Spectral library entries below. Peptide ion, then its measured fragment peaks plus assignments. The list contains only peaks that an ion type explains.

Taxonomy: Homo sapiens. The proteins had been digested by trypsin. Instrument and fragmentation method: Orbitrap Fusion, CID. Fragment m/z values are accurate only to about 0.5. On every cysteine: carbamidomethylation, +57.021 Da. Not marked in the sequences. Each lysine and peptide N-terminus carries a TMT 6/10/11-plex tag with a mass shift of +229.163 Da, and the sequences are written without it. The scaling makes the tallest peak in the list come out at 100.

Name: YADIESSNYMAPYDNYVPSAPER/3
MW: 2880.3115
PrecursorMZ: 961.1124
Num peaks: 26
401.20 11 y3
402.02 1 y3 isotope
636.60 12 b9++
656.29 89 y6
657.33 8 y6 isotope
704.30 13 y12++
737.83 5 b11++
739.83 5 y13++
755.42 6 y7
821.34 6 b5
1063.93 40 b16++
1104.63 6 b17-H2O++
1109.48 4 b8
1113.55 100 b17++
1147.44 2 y10
1232.13 10 b20-H2O++
1240.90 10 b20++
1272.57 6 b9
1403.55 15 b10
1404.64 3 b10 isotope
1407.59 14 y12
1408.40 4 y12 isotope
1474.59 36 b11
1475.61 8 b11 isotope
1478.54 3 y13
1479.69 2 y13 isotope
Estimated probability: 99%

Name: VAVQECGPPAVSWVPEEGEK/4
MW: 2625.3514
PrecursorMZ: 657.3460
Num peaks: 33
376.26 13 y1
377.28 3 y1 isotope
378.70 9 b5++
400.27 2 b2
459.13 100 y6++ or b6++
499.31 6 b3
500.26 2 b3 isotope
505.35 7 y2
506.25 3 y2 isotope
508.71 4 y7++
562.33 19 y3
563.30 5 y3 isotope
627.44 8 b4
628.41 3 b4 isotope
669.43 38 b11++
691.40 7 y4
692.37 2 y4 isotope
694.94 4 y10++
704.02 9 b12-H2O++
712.97 6 b12++
756.36 6 b5
779.08 3 y12++
797.02 38 b13-H2O++
855.65 91 b14++
916.46 7 b6
917.41 42 y6
918.42 19 y6 isotope
936.13 5 y15++
973.42 9 b7
974.50 4 b7 isotope
1000.67 3 y16++
1337.68 4 b11
1338.67 3 b11 isotope
Estimated probability: 99%

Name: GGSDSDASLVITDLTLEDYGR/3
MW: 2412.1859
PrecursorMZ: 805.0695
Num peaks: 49
232.14 2 y2
395.19 11 y3
510.21 37 y4
559.66 30 b10++
616.42 31 b11++
621.22 5 y5-H2O
639.23 46 y5
640.17 7 y5 isotope
648.32 3 y11++
657.83 11 b12-H2O++
666.99 20 b12++
724.46 8 b13++
734.25 3 y6-H2O
752.30 26 y6
753.29 5 y6 isotope
780.92 25 b14++
819.36 3 b7
822.47 24 b15-H2O++
831.51 42 b15++
835.32 3 y7-H2O
853.35 21 y7
854.32 5 y7 isotope
879.03 100 b16-H2O++
888.12 12 b16++
906.28 6 b8
948.39 2 y8-H2O
952.65 22 b17++
966.47 9 y8
967.49 3 y8 isotope
1009.91 3 b18++
1019.42 14 b9
1020.36 3 b9 isotope
1063.44 4 y9-H2O
1081.45 13 y9
1082.59 8 y9 isotope
1091.65 19 b19++
1118.49 21 b10
1119.41 5 b10 isotope
1120.13 8 b20++
1164.51 5 y10-H2O
1182.48 12 y10
1183.55 3 y10 isotope
1231.54 12 b11
1232.62 5 b11 isotope
1277.59 3 y11-H2O
1295.61 8 y11
1296.58 3 y11 isotope
1447.63 2 b13
1560.69 3 b14
Estimated probability: 99%

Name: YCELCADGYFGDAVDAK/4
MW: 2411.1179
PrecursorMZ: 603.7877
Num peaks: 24
376.21 58 y1
377.12 7 y1 isotope
447.30 29 y2
448.34 7 y2 isotope
478.36 52 b5++
526.37 17 y8++
544.26 6 y3-H2O
562.32 100 y3
563.28 24 y3 isotope
571.30 13 b7++
607.76 8 y9++
636.44 24 y10++
661.36 12 y4
681.43 51 b9++
693.95 43 y11++
729.39 42 y12++
732.40 4 y5
754.94 27 b10++
795.33 18 b4
796.30 11 b4 isotope
809.47 28 y13++
876.52 50 b13++
955.35 11 b5
1361.62 5 b9
Estimated probability: 99%